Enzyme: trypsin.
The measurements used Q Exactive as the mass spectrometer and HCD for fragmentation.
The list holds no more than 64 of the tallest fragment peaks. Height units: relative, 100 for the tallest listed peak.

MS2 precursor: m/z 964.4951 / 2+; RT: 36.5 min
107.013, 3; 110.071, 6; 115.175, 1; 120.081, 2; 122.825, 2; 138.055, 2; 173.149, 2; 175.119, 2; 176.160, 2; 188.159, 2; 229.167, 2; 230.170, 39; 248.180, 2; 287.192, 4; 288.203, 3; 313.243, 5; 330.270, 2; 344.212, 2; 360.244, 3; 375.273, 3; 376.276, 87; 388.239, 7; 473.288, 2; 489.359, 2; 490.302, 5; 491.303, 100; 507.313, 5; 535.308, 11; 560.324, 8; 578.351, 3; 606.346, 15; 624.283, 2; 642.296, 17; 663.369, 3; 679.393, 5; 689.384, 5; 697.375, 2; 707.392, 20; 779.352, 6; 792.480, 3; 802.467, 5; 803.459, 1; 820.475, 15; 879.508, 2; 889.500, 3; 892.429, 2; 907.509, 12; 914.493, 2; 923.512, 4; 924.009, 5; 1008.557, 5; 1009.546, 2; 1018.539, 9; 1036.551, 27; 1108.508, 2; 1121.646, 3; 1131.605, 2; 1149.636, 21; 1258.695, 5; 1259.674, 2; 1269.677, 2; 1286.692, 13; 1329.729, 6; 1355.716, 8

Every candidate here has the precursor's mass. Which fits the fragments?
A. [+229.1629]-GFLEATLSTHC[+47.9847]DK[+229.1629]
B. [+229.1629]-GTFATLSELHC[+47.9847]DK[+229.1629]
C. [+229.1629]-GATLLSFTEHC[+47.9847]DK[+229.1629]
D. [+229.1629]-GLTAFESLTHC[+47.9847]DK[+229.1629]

Candidate B.

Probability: 0.90
Fragment matches: 110.071 imm H, 120.081 imm F, 230.170 tag ion, 287.192 b1, 360.244 a2, 376.276 y1, 388.239 b2, 473.288 y2-H2O, 491.303 y2, 507.313 a3, 535.308 b3, 578.351 a4, 606.346 b4, 624.283 y3-H2O, 642.296 y3, 679.393 a5, 689.384 b5-H2O, 707.392 b5, 779.352 y4, 792.480 a6, 802.467 b6-H2O, 820.475 b6, 879.508 a7, 889.500 b7-H2O, 907.509 b7, 1008.557 a8, 1018.539 b8-H2O, 1036.551 b8, 1108.508 y7, 1121.646 a9, 1149.636 b9, 1258.695 a10, 1286.692 b10